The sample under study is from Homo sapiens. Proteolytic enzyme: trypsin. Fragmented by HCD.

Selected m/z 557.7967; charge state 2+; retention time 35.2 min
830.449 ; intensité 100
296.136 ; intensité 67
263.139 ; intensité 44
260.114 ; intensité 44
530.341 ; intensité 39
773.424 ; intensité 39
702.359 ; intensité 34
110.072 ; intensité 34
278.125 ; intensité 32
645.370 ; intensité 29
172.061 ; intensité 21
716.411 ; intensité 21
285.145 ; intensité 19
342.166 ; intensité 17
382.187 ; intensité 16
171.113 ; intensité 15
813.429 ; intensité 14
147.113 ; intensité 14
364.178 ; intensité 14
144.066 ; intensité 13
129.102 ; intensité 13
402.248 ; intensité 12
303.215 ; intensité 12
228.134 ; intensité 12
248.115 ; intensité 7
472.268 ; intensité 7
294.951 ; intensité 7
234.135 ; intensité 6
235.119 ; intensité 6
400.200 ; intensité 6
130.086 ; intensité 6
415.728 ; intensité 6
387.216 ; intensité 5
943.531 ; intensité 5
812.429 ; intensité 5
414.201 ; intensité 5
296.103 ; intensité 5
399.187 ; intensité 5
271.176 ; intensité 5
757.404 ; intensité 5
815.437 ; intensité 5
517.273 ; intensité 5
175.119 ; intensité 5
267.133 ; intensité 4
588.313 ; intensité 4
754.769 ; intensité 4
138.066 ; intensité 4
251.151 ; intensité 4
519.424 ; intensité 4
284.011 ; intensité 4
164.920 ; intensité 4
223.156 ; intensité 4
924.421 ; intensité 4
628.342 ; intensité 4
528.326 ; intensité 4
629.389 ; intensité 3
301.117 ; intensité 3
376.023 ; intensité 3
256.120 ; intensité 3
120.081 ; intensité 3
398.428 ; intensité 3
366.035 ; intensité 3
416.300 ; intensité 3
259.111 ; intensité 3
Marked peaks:
ion	m/z
y1	147.113
y2	303.215
y3	416.300
y4	530.341
y5	645.370
y6	716.411
y7	773.424
y7(2+)	387.216
y8	830.449
y8(2+)	415.728
y9	943.531
y9(2+)	472.268
b1	172.061
b2	285.145
b3	342.166
b4	399.187
y1-H2O	129.102
y1-NH3	130.086
y5-NH3	628.342
y8-H2O	812.429
y8-NH3	813.429
b2-H2O	267.133
a1	144.066
LG internal	171.113
NI internal	228.134
ADN internal	301.117
ADNI internal	414.201
Top hit: (+42.01)-ELGGADNIRK [99%]
Mods: acetylation on the N-terminus | Calculated mass: 1113.5778 Da | Share of listed intensity explained: 51% | Precursor neutral mass: 1113.579 Da | Order not fixed by the main ion series: none